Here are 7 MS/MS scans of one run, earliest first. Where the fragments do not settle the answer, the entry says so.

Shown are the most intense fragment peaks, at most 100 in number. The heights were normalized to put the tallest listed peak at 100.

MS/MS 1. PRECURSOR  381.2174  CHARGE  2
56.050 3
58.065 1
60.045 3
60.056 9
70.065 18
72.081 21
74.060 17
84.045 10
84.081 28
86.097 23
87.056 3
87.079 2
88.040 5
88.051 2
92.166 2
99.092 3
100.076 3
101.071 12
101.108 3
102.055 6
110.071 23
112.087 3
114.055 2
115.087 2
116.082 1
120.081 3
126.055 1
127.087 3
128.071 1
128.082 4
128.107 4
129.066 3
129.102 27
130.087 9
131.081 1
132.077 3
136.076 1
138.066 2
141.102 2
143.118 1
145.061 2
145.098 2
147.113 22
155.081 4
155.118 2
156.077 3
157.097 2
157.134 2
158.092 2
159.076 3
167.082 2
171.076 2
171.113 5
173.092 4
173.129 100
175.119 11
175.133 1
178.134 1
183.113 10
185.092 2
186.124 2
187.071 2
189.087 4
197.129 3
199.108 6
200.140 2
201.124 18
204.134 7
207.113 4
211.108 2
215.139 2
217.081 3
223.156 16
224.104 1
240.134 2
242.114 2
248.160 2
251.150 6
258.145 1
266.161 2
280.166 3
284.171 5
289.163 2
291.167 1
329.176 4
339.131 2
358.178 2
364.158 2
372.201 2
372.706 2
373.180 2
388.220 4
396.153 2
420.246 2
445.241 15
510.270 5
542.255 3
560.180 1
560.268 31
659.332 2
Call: none found
Part of the spectrum fits: TVDGPSGK, 2+, precursor 380.69. Ions: y1 147.11, b2 201.12, y2 204.13, y3 291.17, y4 388.22, y5 445.24, y6 560.27, y7 659.33

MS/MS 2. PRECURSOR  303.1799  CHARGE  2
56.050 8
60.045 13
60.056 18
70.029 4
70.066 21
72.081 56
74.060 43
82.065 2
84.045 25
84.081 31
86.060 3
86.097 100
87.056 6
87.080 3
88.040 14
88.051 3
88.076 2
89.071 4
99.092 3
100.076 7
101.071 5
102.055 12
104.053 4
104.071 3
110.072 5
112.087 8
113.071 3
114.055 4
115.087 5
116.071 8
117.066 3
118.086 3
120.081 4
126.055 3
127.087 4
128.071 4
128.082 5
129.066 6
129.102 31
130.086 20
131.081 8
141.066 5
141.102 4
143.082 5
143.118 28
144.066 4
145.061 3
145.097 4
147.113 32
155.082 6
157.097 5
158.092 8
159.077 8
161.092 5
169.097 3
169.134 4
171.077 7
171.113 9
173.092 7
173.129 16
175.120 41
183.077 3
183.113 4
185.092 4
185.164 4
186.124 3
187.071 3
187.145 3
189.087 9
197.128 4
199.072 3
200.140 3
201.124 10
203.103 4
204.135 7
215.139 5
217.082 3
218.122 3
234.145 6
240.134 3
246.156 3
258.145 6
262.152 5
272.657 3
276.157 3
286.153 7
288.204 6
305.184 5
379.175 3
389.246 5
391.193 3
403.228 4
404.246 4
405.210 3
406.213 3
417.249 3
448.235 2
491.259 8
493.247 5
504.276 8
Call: no confident match

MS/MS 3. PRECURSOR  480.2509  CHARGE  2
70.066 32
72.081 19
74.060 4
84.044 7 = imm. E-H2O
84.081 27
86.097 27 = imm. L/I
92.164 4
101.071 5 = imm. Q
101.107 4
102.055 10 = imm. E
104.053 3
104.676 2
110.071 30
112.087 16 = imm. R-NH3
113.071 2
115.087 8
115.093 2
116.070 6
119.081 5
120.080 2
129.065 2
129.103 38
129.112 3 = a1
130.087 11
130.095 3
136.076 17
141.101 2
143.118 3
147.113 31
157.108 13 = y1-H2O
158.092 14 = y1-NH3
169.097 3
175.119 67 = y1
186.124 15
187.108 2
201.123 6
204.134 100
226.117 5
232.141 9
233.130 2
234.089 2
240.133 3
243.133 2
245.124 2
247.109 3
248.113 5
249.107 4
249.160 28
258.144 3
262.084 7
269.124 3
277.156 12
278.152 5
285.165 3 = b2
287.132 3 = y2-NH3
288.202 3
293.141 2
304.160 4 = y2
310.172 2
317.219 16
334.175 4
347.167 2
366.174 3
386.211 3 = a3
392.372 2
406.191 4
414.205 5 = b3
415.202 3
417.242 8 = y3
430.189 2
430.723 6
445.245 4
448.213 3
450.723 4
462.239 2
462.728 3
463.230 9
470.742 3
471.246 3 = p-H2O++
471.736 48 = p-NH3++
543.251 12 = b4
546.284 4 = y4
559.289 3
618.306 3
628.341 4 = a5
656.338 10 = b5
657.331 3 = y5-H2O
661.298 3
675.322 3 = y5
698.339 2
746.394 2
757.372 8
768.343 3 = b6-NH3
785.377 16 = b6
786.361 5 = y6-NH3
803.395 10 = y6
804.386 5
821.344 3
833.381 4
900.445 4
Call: RQEELER - secure, 98%

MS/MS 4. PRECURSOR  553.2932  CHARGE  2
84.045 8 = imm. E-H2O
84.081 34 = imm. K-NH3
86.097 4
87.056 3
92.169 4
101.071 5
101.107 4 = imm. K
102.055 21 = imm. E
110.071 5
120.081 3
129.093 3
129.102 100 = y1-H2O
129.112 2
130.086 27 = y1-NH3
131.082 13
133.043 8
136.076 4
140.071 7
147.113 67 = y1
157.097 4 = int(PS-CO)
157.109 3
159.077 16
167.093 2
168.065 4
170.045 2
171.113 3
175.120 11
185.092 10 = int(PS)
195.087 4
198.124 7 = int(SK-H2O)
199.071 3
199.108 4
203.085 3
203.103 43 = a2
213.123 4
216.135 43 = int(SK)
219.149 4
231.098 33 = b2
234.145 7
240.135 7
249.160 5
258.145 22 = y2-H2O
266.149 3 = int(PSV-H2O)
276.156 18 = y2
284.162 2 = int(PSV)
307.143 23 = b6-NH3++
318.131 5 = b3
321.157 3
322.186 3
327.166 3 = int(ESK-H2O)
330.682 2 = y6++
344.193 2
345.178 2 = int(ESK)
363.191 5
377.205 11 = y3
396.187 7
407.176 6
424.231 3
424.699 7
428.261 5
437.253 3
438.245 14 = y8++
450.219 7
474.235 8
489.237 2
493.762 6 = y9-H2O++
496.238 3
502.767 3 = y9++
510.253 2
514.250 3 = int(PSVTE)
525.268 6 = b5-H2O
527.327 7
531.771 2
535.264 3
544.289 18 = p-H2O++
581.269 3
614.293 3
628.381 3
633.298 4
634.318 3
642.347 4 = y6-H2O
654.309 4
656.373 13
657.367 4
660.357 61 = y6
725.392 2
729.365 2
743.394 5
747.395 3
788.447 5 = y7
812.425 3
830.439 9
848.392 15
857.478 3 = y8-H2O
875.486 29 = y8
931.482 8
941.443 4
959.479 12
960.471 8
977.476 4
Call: TESKPSVTEK - secure, 99%
Apparently also in the isolation window: RATVVESSEK, 2+, precursor 553.30. Ions: y3 363.19, b4 428.26, y4 450.22, b5 527.33, b6 656.37, b8 830.44, b9 959.48

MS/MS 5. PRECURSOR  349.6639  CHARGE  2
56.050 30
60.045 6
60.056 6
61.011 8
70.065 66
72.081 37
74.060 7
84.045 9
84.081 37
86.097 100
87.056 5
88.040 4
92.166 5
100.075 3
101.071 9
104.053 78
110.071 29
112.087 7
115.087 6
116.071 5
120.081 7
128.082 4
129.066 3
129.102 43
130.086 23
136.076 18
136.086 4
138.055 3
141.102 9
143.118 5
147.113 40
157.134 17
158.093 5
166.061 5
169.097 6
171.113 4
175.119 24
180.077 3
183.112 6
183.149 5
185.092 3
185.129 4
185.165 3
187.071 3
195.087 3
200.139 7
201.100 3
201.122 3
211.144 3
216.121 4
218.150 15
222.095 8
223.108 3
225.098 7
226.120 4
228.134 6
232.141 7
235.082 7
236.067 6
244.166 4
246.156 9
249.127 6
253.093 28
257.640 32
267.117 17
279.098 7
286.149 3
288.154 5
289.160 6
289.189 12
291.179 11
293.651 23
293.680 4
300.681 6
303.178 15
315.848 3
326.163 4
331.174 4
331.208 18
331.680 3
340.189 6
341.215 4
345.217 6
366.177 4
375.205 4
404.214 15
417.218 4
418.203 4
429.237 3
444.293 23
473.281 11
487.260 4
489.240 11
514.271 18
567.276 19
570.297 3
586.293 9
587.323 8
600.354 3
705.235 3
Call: none found

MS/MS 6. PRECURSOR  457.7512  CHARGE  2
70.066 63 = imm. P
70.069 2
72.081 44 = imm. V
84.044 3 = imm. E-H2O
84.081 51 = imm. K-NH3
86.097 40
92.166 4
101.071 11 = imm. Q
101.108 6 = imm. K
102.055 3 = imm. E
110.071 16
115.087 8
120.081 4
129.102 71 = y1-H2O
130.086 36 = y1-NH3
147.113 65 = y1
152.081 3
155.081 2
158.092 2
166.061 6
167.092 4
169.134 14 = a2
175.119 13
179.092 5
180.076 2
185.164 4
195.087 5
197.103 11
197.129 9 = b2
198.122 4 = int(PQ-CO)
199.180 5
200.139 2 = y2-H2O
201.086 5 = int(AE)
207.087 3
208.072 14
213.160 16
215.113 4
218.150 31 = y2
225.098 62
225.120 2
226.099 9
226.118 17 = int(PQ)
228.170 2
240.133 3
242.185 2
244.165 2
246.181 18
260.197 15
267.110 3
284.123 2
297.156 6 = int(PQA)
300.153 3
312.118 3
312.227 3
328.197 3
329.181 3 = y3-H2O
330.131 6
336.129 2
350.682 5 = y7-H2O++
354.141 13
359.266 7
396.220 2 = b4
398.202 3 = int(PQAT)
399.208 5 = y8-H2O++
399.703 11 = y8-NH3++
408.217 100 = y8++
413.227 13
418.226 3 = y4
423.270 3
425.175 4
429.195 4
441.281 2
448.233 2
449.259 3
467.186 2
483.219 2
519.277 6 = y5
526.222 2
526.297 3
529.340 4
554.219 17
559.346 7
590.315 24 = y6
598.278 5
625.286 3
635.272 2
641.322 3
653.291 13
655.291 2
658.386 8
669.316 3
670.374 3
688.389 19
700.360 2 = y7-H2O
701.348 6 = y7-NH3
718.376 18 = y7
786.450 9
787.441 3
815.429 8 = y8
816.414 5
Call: VPQATAEAK - secure, 99%

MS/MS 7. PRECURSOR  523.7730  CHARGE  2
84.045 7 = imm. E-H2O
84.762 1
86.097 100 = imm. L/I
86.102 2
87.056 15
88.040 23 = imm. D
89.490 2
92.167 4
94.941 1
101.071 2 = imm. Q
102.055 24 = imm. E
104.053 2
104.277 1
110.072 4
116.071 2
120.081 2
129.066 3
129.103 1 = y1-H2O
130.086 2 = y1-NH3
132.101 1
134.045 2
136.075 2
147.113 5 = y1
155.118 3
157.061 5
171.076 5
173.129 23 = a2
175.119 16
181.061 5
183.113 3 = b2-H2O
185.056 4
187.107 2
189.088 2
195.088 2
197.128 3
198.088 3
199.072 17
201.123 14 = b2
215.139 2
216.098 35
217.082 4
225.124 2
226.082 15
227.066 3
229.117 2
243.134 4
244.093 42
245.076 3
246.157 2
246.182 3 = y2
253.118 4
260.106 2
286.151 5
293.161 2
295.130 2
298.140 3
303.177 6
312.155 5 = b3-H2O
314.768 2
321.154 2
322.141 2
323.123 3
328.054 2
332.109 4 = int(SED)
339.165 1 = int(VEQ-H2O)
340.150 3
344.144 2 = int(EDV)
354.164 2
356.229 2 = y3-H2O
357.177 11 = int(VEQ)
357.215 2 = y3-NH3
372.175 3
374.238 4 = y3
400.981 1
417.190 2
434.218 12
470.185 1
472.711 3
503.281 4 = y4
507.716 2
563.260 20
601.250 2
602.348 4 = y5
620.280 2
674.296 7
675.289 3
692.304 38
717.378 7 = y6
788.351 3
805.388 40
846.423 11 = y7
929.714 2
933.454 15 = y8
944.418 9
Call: LSEDVEQVK - secure, 99%

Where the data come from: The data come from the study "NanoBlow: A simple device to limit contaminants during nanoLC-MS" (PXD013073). The sample was taken from Mus musculus. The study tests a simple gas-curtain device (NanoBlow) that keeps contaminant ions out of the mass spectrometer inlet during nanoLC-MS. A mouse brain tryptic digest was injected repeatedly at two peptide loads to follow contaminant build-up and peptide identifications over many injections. Protein digestion was performed with trypsin. Instrument: Q Exactive (fragmentation by HCD).